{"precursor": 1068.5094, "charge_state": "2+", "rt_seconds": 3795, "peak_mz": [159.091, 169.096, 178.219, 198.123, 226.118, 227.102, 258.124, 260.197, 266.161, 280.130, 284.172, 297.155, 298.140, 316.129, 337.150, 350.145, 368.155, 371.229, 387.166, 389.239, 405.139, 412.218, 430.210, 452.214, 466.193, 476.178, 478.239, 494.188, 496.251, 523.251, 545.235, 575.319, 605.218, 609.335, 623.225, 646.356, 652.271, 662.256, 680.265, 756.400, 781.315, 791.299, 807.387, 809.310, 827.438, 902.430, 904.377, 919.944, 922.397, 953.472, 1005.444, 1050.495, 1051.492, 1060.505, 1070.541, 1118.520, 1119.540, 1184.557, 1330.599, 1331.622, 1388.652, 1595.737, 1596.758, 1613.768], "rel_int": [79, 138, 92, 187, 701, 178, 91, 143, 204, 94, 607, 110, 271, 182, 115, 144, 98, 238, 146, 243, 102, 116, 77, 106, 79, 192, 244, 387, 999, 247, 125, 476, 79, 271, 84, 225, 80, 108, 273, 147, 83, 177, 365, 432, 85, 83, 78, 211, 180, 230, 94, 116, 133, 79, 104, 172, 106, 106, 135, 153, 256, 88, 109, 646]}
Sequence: APEPQPQGFDNQAFLPDHK
Chance of being right: 99%
Other possibilities: none found
Modifications: none; Theoretical neutral mass: 2135.0072 Da; Error: -1.4 ppm; Matched intensity: 44%; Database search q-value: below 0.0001; From protein: Cadherin-related family member 5 (CDHR5, Q9HBB8); Organism: Homo sapiens; Observed mass: 2135.004 Da; Residues whose order the peaks leave open: A1-P2, P4-Q5, P6-Q7, D10-Q12, P16-D17, H18-K19
Fragment ions:
* 169.096 = b2
* 266.161 = y2-H2O
* 280.130 = b3-H2O
* 284.172 = y2
* 298.140 = b3
* 350.145 = internal-PDH
* 430.210 = internal-PQGF
* 452.214 = internal-PEPQ
* 478.239 = y4-H2O
* 496.251 = y4
* 523.251 = b5
* 545.235 = internal-PQGFD
* 609.335 = y5
* 756.400 = y6
* 807.387 = y14++
* 827.438 = y7
* 919.944 = y16++
* 1184.557 = y10
* 1331.622 = y11
* 1388.652 = y12
* 1596.758 = y14-NH3
* 1613.768 = y14

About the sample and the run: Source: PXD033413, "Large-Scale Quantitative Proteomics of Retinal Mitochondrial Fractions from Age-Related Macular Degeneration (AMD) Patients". Organism(s): Homo sapiens. The protease used was trypsin. Instrument = Orbitrap Fusion Lumos.